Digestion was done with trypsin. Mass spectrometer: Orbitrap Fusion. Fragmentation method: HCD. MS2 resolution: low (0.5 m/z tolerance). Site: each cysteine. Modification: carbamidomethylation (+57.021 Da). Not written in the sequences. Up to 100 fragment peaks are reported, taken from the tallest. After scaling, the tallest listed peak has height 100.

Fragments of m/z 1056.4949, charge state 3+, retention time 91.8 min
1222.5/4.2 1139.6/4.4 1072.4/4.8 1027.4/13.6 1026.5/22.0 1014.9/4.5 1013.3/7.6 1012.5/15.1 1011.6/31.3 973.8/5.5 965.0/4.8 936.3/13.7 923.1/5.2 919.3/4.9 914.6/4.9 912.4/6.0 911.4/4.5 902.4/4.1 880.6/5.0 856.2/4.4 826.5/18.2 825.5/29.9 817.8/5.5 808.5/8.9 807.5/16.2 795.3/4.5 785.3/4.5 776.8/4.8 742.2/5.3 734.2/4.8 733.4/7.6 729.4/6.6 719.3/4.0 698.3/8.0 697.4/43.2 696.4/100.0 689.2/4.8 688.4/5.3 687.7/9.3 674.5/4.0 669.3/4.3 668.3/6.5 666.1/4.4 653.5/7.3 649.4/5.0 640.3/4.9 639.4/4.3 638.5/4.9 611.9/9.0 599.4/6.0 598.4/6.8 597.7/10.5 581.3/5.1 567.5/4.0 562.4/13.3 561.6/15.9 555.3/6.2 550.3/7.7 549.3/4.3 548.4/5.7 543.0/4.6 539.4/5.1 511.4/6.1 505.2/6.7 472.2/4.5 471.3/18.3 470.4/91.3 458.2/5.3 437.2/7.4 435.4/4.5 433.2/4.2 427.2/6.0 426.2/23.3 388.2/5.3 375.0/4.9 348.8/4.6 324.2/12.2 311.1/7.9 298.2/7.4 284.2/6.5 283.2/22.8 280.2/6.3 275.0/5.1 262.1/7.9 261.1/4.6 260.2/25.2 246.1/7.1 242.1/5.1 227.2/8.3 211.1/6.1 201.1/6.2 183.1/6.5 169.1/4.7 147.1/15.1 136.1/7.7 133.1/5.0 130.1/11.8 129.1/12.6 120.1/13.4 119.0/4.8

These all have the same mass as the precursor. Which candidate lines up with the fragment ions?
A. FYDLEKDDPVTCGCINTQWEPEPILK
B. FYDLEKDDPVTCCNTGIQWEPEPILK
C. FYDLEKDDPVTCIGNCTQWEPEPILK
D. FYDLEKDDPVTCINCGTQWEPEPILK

Choice D (FYDLEKDDPVTCINCGTQWEPEPILK). In terms of matched b and y ions, the counts are 23 for A, 22 for B, 22 for C and 26 for D.

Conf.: firm
Interpreted peaks: 147.1 = y1 | 260.2 = y2 | 470.4 = y4 | 696.4 = y6 | 825.5 = y7 | 1011.6 = y8 | 1139.6 = y9 | 923.1 = y15++ | 311.1 = b2 | 426.2 = b3 | 539.4 = b4 | 668.3 = b5 | 911.4 = b7 | 1026.5 = b8 | 1222.5 = b10 | 611.9 = b10++ | 936.3 = b15++ | 1014.9 = b17++ | 129.1 = y1-H2O | 807.5 = y7-H2O | 283.2 = a2 | 120.1 = immonium F | 136.1 = immonium Y | 427.2 = b3 isotope | 471.3 = y4 isotope | 697.4 = y6 isotope | 826.5 = y7 isotope | 1012.5 = y8 isotope | 1027.4 = b8 isotope